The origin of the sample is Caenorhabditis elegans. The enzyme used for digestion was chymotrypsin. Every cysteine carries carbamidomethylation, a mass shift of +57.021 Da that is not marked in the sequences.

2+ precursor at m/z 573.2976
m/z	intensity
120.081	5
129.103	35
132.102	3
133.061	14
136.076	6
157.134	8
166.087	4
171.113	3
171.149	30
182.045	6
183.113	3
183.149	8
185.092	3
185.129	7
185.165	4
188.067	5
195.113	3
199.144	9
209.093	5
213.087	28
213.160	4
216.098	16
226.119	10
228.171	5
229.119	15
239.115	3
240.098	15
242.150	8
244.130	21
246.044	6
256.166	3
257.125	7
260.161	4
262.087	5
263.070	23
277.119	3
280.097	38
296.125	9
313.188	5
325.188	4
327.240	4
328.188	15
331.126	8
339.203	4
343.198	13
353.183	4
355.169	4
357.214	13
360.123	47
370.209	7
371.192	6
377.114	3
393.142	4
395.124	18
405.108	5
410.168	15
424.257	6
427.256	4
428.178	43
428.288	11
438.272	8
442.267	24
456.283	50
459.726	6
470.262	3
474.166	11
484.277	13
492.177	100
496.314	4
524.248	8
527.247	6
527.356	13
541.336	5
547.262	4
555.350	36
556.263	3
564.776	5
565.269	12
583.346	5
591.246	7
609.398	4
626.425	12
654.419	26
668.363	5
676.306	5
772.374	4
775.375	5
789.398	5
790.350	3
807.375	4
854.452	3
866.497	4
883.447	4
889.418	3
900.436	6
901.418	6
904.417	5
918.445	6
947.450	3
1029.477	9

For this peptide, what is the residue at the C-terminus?
Asparagine (N)

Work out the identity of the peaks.
mz,ion
133.06,y1
171.15,a2
199.14,b2
216.10,y2-CH4SO
262.09,y2-H2O
263.07,y2-NH3
280.10,y2
327.24,b3
328.19,int(DLV)
331.13,y3-CH4SO
343.20,int(VKD)
357.21,int(KDL)
360.12,int(PDM[Oxidation])
377.11,y3-H2O
395.12,y3
424.26,b4-H2O
428.18,y4-CH4SO
442.27,b4
456.28,int(VKDL)
474.17,y4-H2O
492.18,y4
527.25,y5-CH4SO
527.36,a5
555.35,b5
591.25,y5
626.43,a6
654.42,b6
866.50,b8
947.45,y8

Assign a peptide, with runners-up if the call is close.
VVKDLVPDM[Oxidation]N (0.99)

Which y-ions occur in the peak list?
y1, y2, y3, y4, y5 and y8.

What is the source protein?
Succinate dehydrogenase [ubiquinone] iron-sulfur subunit, mitochondrial (sdhb-1, Q09545), residues 149 to 158; it is shared, with other genes numbering 1.

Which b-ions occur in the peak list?
b2, b3, b4, b5, b6 and b8.